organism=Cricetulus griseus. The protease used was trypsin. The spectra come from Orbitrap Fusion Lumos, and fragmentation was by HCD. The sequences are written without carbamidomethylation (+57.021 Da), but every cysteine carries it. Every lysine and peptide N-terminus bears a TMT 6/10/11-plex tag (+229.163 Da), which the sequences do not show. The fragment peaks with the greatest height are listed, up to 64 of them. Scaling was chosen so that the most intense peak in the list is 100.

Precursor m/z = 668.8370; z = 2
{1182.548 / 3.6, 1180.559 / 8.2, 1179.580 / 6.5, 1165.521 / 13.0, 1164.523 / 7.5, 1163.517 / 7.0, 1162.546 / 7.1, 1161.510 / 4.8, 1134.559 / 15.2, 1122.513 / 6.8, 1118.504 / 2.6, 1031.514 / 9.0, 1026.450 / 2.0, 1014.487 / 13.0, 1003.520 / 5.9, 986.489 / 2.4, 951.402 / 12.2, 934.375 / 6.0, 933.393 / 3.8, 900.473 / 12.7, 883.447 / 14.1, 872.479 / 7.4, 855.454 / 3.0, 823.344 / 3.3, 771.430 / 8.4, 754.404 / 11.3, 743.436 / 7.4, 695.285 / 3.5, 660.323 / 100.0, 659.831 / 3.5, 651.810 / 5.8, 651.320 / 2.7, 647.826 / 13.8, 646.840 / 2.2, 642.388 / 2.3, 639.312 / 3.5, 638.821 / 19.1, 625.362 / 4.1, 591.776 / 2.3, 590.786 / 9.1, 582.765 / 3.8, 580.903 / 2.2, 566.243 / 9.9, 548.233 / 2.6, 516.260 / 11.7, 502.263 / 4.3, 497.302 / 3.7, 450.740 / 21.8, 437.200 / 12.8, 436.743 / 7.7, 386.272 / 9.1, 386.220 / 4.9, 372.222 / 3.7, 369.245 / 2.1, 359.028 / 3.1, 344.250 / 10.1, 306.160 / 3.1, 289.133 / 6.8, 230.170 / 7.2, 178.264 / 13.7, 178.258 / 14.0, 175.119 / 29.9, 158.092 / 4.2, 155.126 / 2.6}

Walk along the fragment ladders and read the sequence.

Precursor m/z 668.8370, charge 2+, neutral mass 1335.659 Da.

With water plus a proton (19.018) as the starting point, the y ladder from the C-terminus reads:
y1 175.119: +156.101 = R
y2 306.160: +131.041 = M
y3 437.200: +131.040 = M
y4 566.243: +129.043 = E
y5 695.285: +129.042 = E
y6 823.344: +128.059 = Q
y7 951.402: +128.058 = Q
From the end of the y ladder to the whole peptide (MH+): 385.26 = R with the terminal +229.16

b-ion series, N-terminus onward, starting at 1.007 (a proton):
b1 386.272: +385.265 = R with the terminal +229.16
b3 642.388: +256.116 = maybe Q + Q
b4 771.430: +129.042 = E
b5 900.473: +129.043 = E
b6 1031.514: +131.041 = M
b7 1162.546: +131.032 = M
MH+ less water exceeds the last b ion by 156.11, corresponding to R

RQQEEMMR is the matched peptide, and its calculated mass is 1335.659 Da.

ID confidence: 99%
Peaks accounted for: 158.092 = y1-NH3, 175.119 = y1, 230.170 = whole tag, 289.133 = y2-NH3, 306.160 = y2, 386.220 = b4++, 386.272 = b1, 437.200 = y3, 450.740 = b5++, 497.302 = b2-NH3, 516.260 = b6++, 548.233 = y4-H2O, 566.243 = y4, 625.362 = b3-NH3, 642.388 = b3, 659.831 = p-H2O++, 660.323 = p-NH3++, 695.285 = y5, 743.436 = a4, 754.404 = b4-NH3, 771.430 = b4, 823.344 = y6, 872.479 = a5, 883.447 = b5-NH3, 900.473 = b5, 933.393 = y7-H2O, 934.375 = y7-NH3, 951.402 = y7, 1003.520 = a6, 1014.487 = b6-NH3, 1031.514 = b6, 1134.559 = a7, 1162.546 = b7